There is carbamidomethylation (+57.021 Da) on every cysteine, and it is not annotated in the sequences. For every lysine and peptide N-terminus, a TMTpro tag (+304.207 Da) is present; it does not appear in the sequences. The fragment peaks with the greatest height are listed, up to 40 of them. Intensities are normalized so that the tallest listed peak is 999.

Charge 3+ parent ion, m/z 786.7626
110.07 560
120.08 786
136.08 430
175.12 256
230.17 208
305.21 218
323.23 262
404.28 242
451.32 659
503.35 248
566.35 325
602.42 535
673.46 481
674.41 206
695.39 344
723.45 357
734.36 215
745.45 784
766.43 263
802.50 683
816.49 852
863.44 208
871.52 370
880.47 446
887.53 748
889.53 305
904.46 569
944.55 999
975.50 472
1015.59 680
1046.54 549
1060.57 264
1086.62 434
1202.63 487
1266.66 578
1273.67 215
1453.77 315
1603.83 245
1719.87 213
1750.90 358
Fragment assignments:
* 120.08 = immonium F
* 305.21 = intact tag
* 404.28 = b1
* 451.32 = y1
* 503.35 = b2
* 566.35 = y2
* 602.42 = b3
* 673.46 = b4
* 695.39 = y3
* 766.43 = y4
* 802.50 = b5
* 863.44 = y5-NH3
* 871.52 = b6-H2O
* 880.47 = y5
* 889.53 = b6
* 1266.66 = b9
Candidate: VVVAESFDDIVNAEDK
Assignment confidence: 99%
Modified residues: only the fixed ones
Molecular formula: C92[13C]14H170N20[15N]4O35
Calculated monoisotopic mass: 2357.2612 Da
Error: +2.0 ppm
Matched intensity: 39%
Backbone bonds with an ion: 12 of 15
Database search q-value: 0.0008
Protein's organism: Rattus norvegicus
Order not shown by the fragments: F7-D9, I10-V11

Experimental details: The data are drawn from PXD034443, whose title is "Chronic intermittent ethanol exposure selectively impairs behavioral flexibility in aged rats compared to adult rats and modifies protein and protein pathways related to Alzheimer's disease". Species of origin: Rattus norvegicus. Sample conditions: material: hippocampus; time: young adult (8 weeks old at start); tmt mix: ethanol gavage and water gavage rats; fraction: 19. The digestion used trypsin. Instrument used: Q Exactive HF.